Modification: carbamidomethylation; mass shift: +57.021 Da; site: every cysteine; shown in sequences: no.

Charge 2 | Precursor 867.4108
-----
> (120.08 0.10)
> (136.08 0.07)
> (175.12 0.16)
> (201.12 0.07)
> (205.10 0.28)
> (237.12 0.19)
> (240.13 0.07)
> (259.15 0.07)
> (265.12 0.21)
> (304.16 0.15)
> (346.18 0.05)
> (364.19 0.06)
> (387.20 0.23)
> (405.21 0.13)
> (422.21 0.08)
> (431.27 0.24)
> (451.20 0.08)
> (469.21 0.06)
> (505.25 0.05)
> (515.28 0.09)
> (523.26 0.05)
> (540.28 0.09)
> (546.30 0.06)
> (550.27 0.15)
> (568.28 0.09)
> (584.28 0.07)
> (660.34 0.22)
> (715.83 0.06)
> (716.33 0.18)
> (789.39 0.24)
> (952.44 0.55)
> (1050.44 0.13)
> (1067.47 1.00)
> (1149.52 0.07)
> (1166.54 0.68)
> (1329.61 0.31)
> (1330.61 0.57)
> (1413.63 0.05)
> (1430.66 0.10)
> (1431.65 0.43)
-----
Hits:
#1 FGVTYVDYENDQKR, 99%
Mods: none; Formula: C77H112N20O26; Error: +0.8 ppm; Intensity explained: 76%; From protein: beta-glucosidase (SMACR_02293, A0A8S8ZHS7); Position in protein: 443-456; Protein's organism: Sordaria macrospora; Residues whose order the peaks leave open: F1-G2, Q12-K13
Fragment ions: 120.08 -> imm. F | 136.08 -> imm. Y | 175.12 -> y_1 | 201.12 -> internal VT | 205.10 -> b_2 | 237.12 -> internal TY-28 | 265.12 -> internal TY | 304.16 -> b_3 | 346.18 -> internal VTY-18 | 364.19 -> internal VTY | 387.20 -> b_4-18 | 405.21 -> b_4 | 431.27 -> y_3 | 540.28 -> a_5 | 546.30 -> y_4 | 550.27 -> b_5-18 | 568.28 -> b_5 | 660.34 -> y_5 | 715.83 -> y_11^2+ | 789.39 -> y_6 | 952.44 -> y_7 | 1050.44 -> y_8-17 | 1067.47 -> y_8 | 1149.52 -> y_9-17 | 1166.54 -> y_9 | 1329.61 -> y_10 | 1413.63 -> y_11-17 | 1430.66 -> y_11

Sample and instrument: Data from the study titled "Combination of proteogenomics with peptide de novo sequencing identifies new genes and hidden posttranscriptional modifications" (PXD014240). Species of origin: Sordaria macrospora. Experimental condition: strain: R19027 (wild type); genotype: wild type; genome: PRJNA391581; material: mycelium; time: 7 days; medium: BMM liquid medium; method: trypsin digestion, pH 8. The protein sample was treated with trypsin for digestion.